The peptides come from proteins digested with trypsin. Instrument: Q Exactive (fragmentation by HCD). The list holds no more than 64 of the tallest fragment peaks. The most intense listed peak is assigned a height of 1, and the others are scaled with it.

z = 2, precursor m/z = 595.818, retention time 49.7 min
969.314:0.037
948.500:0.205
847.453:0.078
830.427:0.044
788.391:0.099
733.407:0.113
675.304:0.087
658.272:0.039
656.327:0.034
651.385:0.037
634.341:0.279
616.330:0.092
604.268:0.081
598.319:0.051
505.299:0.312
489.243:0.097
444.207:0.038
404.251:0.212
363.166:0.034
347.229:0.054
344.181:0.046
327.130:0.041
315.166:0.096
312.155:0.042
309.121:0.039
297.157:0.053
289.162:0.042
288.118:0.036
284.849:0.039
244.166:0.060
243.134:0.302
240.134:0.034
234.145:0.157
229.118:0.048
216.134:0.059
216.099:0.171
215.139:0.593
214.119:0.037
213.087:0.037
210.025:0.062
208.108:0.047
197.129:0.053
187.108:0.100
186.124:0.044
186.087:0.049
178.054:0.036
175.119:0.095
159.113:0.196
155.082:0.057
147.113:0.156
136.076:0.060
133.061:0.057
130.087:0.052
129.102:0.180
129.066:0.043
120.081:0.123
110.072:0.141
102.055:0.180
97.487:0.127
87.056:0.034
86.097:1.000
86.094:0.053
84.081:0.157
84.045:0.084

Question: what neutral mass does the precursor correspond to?
It is 1189.621 Da, since (m/z − 1.00728) × 2 gives that value.

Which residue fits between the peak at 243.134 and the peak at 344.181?
Here the gap is 101.047, a match for threonine (T) with its residue mass of 101.048.

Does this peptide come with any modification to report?
The answer is no.

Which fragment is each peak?
86.097 -> Imm-L/I; 215.139 -> a2; 505.299 -> y5; 243.134 -> b2; 634.341 -> y6; 404.251 -> y4; 948.500 -> y9; 102.055 -> Imm-E; 129.102 -> y1-H2O; 216.099 -> int(TN); 234.145 -> y2; 84.081 -> Imm-K-NH3; 147.113 -> y1; 733.407 -> y7; 315.166 -> int(TNV); 616.330 -> y6-H2O; 84.045 -> Imm-E-H2O; 847.453 -> y8; 216.134 -> y2-H2O; 347.229 -> y3; 297.157 -> int(TNV-H2O); 130.087 -> y1-NH3; 229.118 -> int(VE); 344.181 -> b3; 830.427 -> y8-NH3; 186.124 -> int(NV-CO); 444.207 -> int(ETNV); 214.119 -> int(NV); 288.118 -> int(ETG); 87.056 -> Imm-N

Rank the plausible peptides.
LETNVETGLSK
Chance of being right: 0.99

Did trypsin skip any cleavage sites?
Zero missed sites.

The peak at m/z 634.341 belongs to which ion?
The annotation at m/z 634.341 is y6, which stands for the last 6 residues (ETGLSK), charge 1+.

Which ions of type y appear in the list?
y1, y2, y3, y4, y5, y6, y7, y8 and y9.